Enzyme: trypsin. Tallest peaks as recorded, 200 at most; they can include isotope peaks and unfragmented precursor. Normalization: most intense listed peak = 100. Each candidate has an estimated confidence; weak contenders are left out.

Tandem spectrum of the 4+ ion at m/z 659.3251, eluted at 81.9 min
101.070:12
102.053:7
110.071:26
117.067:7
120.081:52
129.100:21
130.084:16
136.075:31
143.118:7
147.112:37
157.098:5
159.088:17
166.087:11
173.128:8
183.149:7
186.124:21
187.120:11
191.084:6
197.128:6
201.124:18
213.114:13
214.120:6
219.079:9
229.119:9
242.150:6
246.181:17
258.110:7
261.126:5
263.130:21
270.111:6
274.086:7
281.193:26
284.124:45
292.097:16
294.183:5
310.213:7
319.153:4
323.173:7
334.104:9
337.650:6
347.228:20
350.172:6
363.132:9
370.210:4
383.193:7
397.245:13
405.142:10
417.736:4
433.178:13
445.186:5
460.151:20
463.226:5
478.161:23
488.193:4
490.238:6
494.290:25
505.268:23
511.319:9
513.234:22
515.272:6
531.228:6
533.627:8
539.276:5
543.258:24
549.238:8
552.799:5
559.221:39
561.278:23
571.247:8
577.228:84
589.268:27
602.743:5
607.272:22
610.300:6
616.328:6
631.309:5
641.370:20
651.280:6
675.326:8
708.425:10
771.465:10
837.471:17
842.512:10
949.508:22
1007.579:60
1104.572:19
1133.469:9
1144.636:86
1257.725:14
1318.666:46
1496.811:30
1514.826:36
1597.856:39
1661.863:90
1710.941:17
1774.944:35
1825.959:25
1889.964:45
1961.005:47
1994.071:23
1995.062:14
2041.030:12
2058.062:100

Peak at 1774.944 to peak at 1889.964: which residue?
They sit 115.020 apart, and that matches aspartate (D) (residue mass 115.027).

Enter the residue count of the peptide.
24 residues in total.

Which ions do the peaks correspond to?
y18 = 2058.062, y14 = 1661.863, y10 = 1144.636, b6 = 577.228, y9 = 1007.579, imm. F = 120.081, y17 = 1961.005, y16 = 1889.964, internal-PAD = 284.124, b6-H2O = 559.221, y14-CH4SO = 1597.856, y1 = 147.112, y13 = 1514.826, y15 = 1774.944, y13-H2O = 1496.811, imm. H = 110.071, y4 = 494.290, y16-CH4SO = 1825.959, b5 = 478.161, y18-CH4SO = 1994.071, b6-CH4SO = 513.234, b5-H2O = 460.151, y3 = 347.228, internal-TV = 201.124, y2 = 246.181, y15-CH4SO = 1710.941, y7 = 837.471, y1-NH3 = 130.084, b3 = 292.097, y11 = 1257.725, y18-CH4SO isotope = 1995.062, internal-M(+15.99)ADV = 433.178, y18-NH3 = 2041.030, imm. Q = 101.070, internal-M(+15.99)EQ = 405.142, y6 = 708.425, internal-M(+15.99)A = 219.079, b4 = 363.132, internal-M(+15.99)AD = 334.104, internal-DL = 229.119, internal-TV-CO = 173.128, a2 = 117.067, b3-H2O = 274.086, internal-EQ = 258.110, internal-ADVP = 383.193, internal-VP = 197.128, internal-M(+15.99)A-CO = 191.084, internal-QI = 242.150, internal-LM(+15.99) = 261.126

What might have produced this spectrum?
GSM(+15.99)ADVPADLM(+15.99)EQIHGLETLFTVK
Reliability: 0.99
Close rivals: none close

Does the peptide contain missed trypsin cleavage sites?
The peptide contains none.